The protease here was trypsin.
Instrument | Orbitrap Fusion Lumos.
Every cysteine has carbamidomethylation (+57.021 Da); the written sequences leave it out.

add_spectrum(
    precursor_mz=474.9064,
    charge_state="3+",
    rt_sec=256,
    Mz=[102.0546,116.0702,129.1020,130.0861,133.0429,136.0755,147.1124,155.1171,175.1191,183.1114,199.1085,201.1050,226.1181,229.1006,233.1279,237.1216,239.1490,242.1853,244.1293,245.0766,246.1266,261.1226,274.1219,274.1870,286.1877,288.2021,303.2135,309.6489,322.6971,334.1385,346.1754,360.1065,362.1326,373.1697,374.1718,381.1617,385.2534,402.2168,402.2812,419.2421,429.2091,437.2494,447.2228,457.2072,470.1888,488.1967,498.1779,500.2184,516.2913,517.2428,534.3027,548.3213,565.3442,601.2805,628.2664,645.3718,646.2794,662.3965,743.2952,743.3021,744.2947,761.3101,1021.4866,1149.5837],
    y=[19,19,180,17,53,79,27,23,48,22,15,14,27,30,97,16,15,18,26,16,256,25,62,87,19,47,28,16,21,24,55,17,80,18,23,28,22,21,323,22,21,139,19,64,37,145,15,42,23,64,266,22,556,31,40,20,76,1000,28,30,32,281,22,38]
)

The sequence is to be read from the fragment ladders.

In neutral form, the 3+ precursor at m/z 474.9064 has a mass of 1421.697 Da.

Reading the y ions from the C-terminus, with water plus a proton (19.018) as the start:
y1 147.1124: +128.0946 = K
y2 303.2135: +156.1011 = R
y3 402.2812: +99.0677 = V
y4 565.3442: +163.0630 = Y
y5 662.3965: +97.0523 = P
y? 1021.4866: +359.0901 = a gap that this step does not resolve
y? 1149.5837: +128.0971 = K
From the last y ion to the intact peptide (MH+): 273.12 = possibly C(+57.02) + L/I, or S + W (order not shown)

b series, read from the N-terminus, beginning at a proton (1.007):
b2 274.1219: +273.1146 = possibly C(+57.02) + L/I, or S + W (order not shown)
b3 402.2168: +128.0949 = K
b4 517.2428: +115.0260 = D
b5 646.2794: +129.0366 = E
b6 761.3101: +115.0307 = D

Result: [gap 273.1146]KDEDPYVRK, incomplete where a mass is shown.

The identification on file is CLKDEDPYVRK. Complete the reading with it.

273.1146 Da is C(cam)L, whose residues add up to 273.115.
The whole peptide comes to 1421.697 Da, against 1421.697 measured.

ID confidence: secure
Fragment ions:
y(1): 147.1124
y(2): 303.2135
y(3): 402.2812
y(4): 565.3442
y(5): 662.3965
y(8): 1021.4866
y(9): 1149.5837
b(2): 274.1219
b(3): 402.2168
b(4): 517.2428
b(5): 646.2794
b(6): 761.3101
b(6)++: 381.1617
y(1)-H2O: 129.1020
y(1)-NH3: 130.0861
y(2)-NH3: 286.1877
y(3)-NH3: 385.2534
y(4)-NH3: 548.3213
y(5)-NH3: 645.3718
b(4)-NH3: 500.2184
b(6)-H2O: 743.3021
a(1): 133.0429
a(2): 246.1266
int(PY-CO): 233.1279
int(LK): 242.1853
int(KD): 244.1293
int(DE): 245.0766
int(PY): 261.1226
int(KDE): 373.1697
int(YVR): 419.2421
int(KDED): 488.1967
int(PYVR): 516.2913
imm(E): 102.0546
imm(Y): 136.0755